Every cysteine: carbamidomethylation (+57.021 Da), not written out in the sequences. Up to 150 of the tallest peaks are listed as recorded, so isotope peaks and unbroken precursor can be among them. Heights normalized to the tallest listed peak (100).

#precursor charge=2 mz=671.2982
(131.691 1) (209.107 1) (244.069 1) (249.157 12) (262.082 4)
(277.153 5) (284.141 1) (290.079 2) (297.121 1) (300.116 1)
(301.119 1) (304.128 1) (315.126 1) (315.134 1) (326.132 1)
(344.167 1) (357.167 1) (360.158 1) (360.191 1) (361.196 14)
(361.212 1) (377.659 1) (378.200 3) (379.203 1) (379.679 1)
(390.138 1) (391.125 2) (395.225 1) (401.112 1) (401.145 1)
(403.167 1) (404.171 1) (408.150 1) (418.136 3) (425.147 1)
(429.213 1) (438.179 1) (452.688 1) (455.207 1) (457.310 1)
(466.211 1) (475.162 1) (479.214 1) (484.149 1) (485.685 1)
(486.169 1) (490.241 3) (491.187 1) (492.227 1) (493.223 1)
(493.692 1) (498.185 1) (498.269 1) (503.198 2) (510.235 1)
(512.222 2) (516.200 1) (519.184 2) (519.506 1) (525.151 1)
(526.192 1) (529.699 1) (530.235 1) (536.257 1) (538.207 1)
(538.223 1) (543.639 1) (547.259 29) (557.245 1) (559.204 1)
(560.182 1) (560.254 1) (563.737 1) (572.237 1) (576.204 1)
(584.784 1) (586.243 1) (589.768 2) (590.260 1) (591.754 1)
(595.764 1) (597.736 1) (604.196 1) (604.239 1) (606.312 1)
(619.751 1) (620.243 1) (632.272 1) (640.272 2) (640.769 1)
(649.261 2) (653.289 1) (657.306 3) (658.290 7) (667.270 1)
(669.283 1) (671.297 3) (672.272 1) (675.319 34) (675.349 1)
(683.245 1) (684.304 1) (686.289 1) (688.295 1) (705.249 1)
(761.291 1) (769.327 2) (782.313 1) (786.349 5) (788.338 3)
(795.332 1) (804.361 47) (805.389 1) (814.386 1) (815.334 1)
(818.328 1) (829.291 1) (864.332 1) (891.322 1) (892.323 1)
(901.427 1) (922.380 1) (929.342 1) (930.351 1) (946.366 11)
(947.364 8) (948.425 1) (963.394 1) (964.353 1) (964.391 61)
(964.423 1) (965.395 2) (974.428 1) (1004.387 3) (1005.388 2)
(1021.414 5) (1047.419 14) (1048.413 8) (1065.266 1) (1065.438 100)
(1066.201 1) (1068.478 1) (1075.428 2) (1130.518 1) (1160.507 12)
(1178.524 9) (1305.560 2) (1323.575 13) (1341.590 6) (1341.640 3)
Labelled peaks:
* 361.196 = y2
* 490.241 = y3
* 547.259 = y4
* 675.319 = y5
* 804.361 = y6
* 964.391 = y7
* 1065.438 = y8
* 1178.524 = y9
* 589.768 = y9 2+
* 277.153 = b2
* 378.200 = b3
* 538.223 = b4
* 667.270 = b5
* 795.332 = b6
* 344.167 = y2-NH3
* 530.235 = y4-NH3
* 657.306 = y5-H2O
* 658.290 = y5-NH3
* 786.349 = y6-H2O
* 946.366 = y7-H2O
* 1047.419 = y8-H2O
* 1160.507 = y9-H2O
* 360.191 = b3-H2O
* 649.261 = b5-H2O
* 963.394 = b8-H2O
* 964.353 = b8-NH3
* 249.157 = a2
* 510.235 = a4
* 671.297 = prec 2+
* 1341.590 = prec
* 262.082 = TC internal
* 290.079 = CE internal
* 315.126 = EQG internal
* 391.125 = TCE internal
* 418.136 = CEQ internal
* 475.162 = CEQG internal
* 519.184 = TCEQ internal
* 379.203 = b3 13C
* 947.364 = y7-H2O 13C
* 965.395 = y7 13C
Candidate: YLTCEQGEWR 99%
Monoisotopic mass: 1340.5819 Da | Precursor error: -0.1 ppm | Intensity explained: 79% | Backbone bonds with an ion: 8 of 9 | Order not shown by the fragments: W9-R10

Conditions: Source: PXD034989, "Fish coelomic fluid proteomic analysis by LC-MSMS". Protein digestion was performed with trypsin. MS/MS acquired on timsTOF Pro.